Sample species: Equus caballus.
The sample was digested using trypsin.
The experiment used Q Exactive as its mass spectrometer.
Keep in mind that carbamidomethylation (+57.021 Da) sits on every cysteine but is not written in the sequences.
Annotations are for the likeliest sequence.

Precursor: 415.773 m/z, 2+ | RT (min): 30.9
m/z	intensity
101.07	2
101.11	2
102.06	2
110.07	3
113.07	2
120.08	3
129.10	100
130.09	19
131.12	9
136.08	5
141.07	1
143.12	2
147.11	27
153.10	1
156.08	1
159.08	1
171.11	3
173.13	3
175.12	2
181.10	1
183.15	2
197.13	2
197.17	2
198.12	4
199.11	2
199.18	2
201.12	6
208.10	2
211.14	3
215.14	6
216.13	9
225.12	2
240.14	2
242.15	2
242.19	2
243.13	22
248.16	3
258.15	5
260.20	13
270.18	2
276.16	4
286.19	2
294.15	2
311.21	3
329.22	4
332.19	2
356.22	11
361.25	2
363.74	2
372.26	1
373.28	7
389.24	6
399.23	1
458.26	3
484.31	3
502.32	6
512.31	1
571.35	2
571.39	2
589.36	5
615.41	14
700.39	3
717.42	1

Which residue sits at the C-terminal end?
Residue: lysine (K).

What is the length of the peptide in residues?
7 residues in total.

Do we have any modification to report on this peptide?
The answer is no.

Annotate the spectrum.
m/z 101.11: Imm-K
m/z 102.06: Imm-E
m/z 129.10: y1-H2O
m/z 130.09: y1-NH3
m/z 147.11: y1
m/z 198.12: b2-H2O
m/z 199.11: b2-NH3
m/z 216.13: b2
m/z 242.19: y2-H2O
m/z 260.20: y2
m/z 311.21: b3-H2O
m/z 329.22: b3
m/z 356.22: internal IEI
m/z 363.74: y6-NH3²⁺
m/z 372.26: y6²⁺
m/z 373.28: y3
m/z 458.26: b4
m/z 484.31: y4-H2O
m/z 502.32: y4
m/z 571.35: b5
m/z 615.41: y5

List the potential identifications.
SKIEILK
P(correct): 0.90

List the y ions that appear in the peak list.
y1, y2, y3, y4, y5 and y6.